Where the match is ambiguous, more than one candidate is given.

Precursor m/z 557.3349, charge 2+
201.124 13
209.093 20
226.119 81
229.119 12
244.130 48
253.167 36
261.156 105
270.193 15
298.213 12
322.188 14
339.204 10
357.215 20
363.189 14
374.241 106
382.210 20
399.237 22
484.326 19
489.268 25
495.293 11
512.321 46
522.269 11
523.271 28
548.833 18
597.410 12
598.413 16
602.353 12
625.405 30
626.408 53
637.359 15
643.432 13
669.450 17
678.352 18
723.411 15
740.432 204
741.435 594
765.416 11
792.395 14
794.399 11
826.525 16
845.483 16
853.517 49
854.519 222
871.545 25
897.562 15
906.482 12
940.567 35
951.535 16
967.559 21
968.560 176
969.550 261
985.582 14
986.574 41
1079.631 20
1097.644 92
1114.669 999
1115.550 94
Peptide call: LREILDLNK 99%
Monoisotopic mass: 1112.6554 Da
Precursor mass error: -0.1 ppm
Matched intensity: 21%
Backbone bonds with an ion: 7 of 8
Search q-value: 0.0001
Neutral mass: 1112.655 Da
Residues the ladder does not order: L1-R2
Peak labels: 244.130: y2-NH3, 253.167: b2-NH3, 261.156: y2, 270.193: b2, 357.215: y3-NH3, 374.241: y3, 382.210: b3-NH3, 399.237: b3, 484.326: a4, 489.268: y4, 495.293: b4-NH3, 512.321: b4, 597.410: a5, 602.353: y5, 625.405: b5, 723.411: b6-NH3, 740.432: b6, 853.517: b7, 967.559: b8

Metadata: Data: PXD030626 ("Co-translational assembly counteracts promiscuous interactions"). The sample was obtained from Saccharomyces cerevisiae. Sample conditions: material: affinity pull-down eluate. Proteins were subjected to digestion with trypsin. Data were collected on Orbitrap Fusion Lumos. Charge deconvolution was applied to those fragments whose charge was readable.